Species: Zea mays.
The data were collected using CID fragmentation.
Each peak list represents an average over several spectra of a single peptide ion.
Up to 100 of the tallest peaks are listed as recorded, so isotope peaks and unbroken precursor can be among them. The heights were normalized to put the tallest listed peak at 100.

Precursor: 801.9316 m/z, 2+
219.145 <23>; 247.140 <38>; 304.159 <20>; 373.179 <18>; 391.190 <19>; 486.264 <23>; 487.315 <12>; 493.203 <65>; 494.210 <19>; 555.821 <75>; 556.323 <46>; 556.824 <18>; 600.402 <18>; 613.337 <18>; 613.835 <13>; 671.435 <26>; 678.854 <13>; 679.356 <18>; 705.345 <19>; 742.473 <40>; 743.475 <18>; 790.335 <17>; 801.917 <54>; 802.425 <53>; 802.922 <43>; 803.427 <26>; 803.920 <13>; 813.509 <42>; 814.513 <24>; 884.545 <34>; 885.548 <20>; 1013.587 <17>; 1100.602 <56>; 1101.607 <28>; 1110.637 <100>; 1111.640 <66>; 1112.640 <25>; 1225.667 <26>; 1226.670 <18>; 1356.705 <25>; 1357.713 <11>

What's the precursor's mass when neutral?
1601.849 Da, which is the difference m/z − 1.00728 multiplied by 2.

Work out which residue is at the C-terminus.
Lysine [K].

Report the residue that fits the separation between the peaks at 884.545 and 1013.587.
The interval measures 129.042 and matches glutamate (E), residue mass 129.043.

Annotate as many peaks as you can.
1110.64 y11 | 555.82 y11++ | 1111.64 y11 isotope | 493.20 b4 | 801.92 precursor++ | 802.43 precursor++ isotope | 556.32 y11++ isotope | 802.92 precursor++ 2nd isotope | 813.51 y8 | 742.47 y7 | 247.14 b2 | 884.55 y9 | 803.43 precursor++ 3rd isotope | 671.44 y6 | 1225.67 y12 | 1356.71 y13 | 1112.64 y11 2nd isotope | 814.51 y8 isotope | 219.15 a2 | 885.55 y9 isotope | 494.21 b4 isotope | 743.48 y7 isotope | 600.40 y5 | 679.36 y13++ isotope | 613.34 y12++ | 556.82 y11++ 2nd isotope | 1226.67 y12 isotope | 1013.59 y10 | 790.34 b7 | 613.84 y12++ isotope | 678.85 y13++ | 487.32 y4 | 1357.71 y13 isotope

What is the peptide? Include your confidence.
FVMDPEAAAALQLVK
Match probability: 0.99

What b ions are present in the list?
b2, b4 and b7.

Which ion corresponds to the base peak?
m/z 1110.637: y11, the last 11 residues (PEAAAALQLVK), charge 1+.

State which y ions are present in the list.
y4, y5, y6, y7, y8, y9, y10, y11, y12 and y13.

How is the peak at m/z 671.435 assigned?
m/z 671.435 represents y6, namely the last 6 residues (ALQLVK), charge 1+.